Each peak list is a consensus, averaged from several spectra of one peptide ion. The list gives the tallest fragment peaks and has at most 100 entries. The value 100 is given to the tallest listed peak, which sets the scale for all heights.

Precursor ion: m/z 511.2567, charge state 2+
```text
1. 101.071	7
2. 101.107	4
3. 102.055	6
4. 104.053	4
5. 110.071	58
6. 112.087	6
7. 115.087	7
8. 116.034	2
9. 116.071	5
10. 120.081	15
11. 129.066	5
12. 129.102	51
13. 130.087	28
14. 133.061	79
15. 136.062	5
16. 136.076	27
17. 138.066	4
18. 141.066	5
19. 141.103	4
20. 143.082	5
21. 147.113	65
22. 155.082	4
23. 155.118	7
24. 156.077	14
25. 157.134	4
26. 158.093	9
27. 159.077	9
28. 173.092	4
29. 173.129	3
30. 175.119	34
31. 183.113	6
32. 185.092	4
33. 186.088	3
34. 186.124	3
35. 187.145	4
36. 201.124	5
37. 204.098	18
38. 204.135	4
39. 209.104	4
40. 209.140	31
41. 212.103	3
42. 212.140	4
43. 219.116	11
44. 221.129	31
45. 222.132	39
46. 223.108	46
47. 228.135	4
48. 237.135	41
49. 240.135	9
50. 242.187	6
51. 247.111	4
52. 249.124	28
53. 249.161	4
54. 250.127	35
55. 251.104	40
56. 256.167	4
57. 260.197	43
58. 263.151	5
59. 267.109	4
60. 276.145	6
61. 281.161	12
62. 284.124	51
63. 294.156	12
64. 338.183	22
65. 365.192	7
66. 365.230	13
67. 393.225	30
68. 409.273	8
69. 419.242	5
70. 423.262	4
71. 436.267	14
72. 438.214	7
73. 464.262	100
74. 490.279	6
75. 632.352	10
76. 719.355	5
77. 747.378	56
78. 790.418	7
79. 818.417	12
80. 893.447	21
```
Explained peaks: y1 +N = 133.061 | y2 +A = 204.098 | b2 +HV = 237.135 | b3 +G = 294.156 | b4 +V = 393.225 | b5 +A = 464.262 | b6²⁺ +P = 281.161 | b7 +A = 632.352 | b8 +D = 747.378 | b9 +A = 818.417 | y1-NH3 = 116.034 | y2-H2O = 186.088 | b3-H2O = 276.145 | b8-H2O²⁺ = 365.192 | a2 = 209.140 | a4 = 365.230 | a5 = 436.267 | a9 = 790.418 | int GVA = 228.135 | int APA = 240.135 | int VGV = 256.167 | int PAD = 284.124 | imm H = 110.071
Best candidate: HVGVAPADAAN
Match confidence: very strong
Molecular formula: C43H68N14O15
Explained intensity: 44%
Bond coverage: 9 of 10
Source protein: UDP-N-acetylmuramate--L-alanyl-gamma-D-glutamyl-meso-2,6-diaminoheptandioate ligase (mpl, P37773)
Protein positions: 293-303

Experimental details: Sample: Escherichia coli. Fragmented using HCD.